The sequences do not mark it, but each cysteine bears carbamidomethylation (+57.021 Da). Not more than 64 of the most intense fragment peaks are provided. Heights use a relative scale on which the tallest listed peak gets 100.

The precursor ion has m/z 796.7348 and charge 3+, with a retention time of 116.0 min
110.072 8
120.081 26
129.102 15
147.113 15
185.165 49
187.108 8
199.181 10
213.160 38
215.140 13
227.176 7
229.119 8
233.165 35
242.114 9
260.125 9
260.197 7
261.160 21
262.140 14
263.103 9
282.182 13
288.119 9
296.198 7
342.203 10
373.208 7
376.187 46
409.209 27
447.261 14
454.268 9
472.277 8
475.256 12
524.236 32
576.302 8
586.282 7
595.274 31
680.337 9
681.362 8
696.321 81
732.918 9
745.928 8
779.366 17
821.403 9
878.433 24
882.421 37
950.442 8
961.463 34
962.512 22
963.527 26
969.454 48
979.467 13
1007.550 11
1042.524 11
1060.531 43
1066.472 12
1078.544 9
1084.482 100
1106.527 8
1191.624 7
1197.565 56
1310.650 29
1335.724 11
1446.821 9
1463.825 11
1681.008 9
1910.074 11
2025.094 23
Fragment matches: {"y1+": 147.113, "y2+": 262.140, "y3+": 409.209, "y4+": 524.236, "y5+": 595.274, "y6+": 696.321, "y8+": 882.421, "y9+": 969.454, "y10+": 1084.482, "y11+": 1197.565, "y12+": 1310.650, "b2+": 261.160, "b3+": 376.187, "b4+": 475.256, "b5+": 576.302, "b8+": 821.403, "b9+": 878.433, "b10+": 979.467, "b11+": 1078.544, "b12+": 1191.624, "y1-H2O+": 129.102, "y10-H2O+": 1066.472, "b10-H2O+": 961.463, "b11-H2O+": 1060.531, "a2+": 233.165, "a4+": 447.261, "VL-CO internal": 185.165, "SV internal": 187.108, "LL-CO internal": 199.181, "VL internal": 213.160, "LL internal": 227.176, "LD internal": 229.119, "TTG-H2O internal": 242.114, "TTG internal": 260.125, "FD internal": 263.103, "TAD internal": 288.119, "LLD internal": 342.203, "imm F": 120.081}
Best match: LFDVTTGSGTVLLDSSVTADFDK - 0.99
Modified residues: none | Chemical formula: C105H166N24O39 | Monoisotopic mass: 2387.1744 Da | Precursor mass error: +3.4 ppm | Explained intensity: 77% | Backbone bonds with an ion: 18 of 22 | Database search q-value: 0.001 | Measured neutral mass: 2387.183 Da | Stretches of unproven order: L1-F2, T6-S8, S16-V17

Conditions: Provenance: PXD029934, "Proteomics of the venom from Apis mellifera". Source species: Apis mellifera. Proteo-transcriptomic and comparative genomic study of the origin of bee venom genes across hymenopteran genomes. This dataset holds a single shotgun proteomics run of crude honeybee venom used to validate transcriptome-predicted venom proteins. The sample: material: crude venom. The sample was digested using trypsin. The instrument used was Q Exactive HF-X.